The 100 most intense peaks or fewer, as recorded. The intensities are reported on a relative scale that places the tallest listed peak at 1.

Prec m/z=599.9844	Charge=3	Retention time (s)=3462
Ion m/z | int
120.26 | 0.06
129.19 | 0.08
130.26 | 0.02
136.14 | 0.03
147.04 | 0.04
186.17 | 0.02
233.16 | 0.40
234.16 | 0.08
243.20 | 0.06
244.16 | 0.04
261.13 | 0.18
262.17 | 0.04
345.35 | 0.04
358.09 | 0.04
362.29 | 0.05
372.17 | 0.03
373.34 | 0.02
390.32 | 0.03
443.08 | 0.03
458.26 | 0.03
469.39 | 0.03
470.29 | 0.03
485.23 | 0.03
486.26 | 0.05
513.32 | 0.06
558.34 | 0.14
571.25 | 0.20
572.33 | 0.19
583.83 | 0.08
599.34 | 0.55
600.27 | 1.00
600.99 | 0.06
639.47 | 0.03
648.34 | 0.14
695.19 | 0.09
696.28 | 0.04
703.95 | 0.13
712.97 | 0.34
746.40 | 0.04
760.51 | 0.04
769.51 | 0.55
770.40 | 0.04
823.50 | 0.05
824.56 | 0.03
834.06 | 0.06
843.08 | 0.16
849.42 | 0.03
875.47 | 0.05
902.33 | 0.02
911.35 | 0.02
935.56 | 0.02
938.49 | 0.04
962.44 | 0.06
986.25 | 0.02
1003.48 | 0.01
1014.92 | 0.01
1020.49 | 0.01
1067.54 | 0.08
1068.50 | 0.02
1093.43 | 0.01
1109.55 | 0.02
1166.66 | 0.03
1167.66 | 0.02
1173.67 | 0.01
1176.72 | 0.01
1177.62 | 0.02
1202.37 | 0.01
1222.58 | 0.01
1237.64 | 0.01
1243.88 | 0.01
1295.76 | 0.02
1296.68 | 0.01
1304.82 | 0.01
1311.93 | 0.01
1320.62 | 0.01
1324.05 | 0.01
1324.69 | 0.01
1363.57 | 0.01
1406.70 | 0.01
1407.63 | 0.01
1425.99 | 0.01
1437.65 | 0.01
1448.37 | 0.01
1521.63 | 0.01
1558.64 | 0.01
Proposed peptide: LFIEEVEDKHPVQSK (confidence 99%)
Molecular formula: C81H128N20O26
Calculated mass: 1796.9309 Da
Error: +0.3 ppm
Share of listed intensity explained: 52%
Cleavages seen: 13 of 14
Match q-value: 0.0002
Protein match: Apolipoprotein B-100 (apoba, A0A8N7T7N7)
Protein positions: 297-311
Protein's organism: Danio rerio
Order not shown by the fragments: P11-V12
Fragment ions:
147.04,y1
234.16,y2
362.29,y3
558.34,y5
695.19,y6
823.50,y7
938.49,y8
1067.54,y9
1166.66,y10
583.83,y10++
1295.76,y11
648.34,y11++
712.97,y12++
769.51,y13++
513.32,y13+++
843.08,y14++
261.13,b2
129.19,y1-H2O
639.47,y11-H2O++
703.95,y12-H2O++
760.51,y13-H2O++
834.06,y14-H2O++
243.20,b2-H2O
485.23,b4-H2O
486.26,b4-NH3
1222.58,b10-H2O
233.16,a2
120.26,imm. F
696.28,y6 iso1
824.56,y7 iso1
1068.50,y9 iso1
1167.66,y10 iso1
1296.68,y11 iso1

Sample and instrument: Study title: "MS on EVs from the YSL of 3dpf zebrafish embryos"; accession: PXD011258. The origin of the sample is Danio rerio. Experimental condition: material: extracellular vesicles. The peptides result from digestion with trypsin. Instrument: LTQ Orbitrap, HCD. The fragment scans are low resolution (about ±0.5 m/z).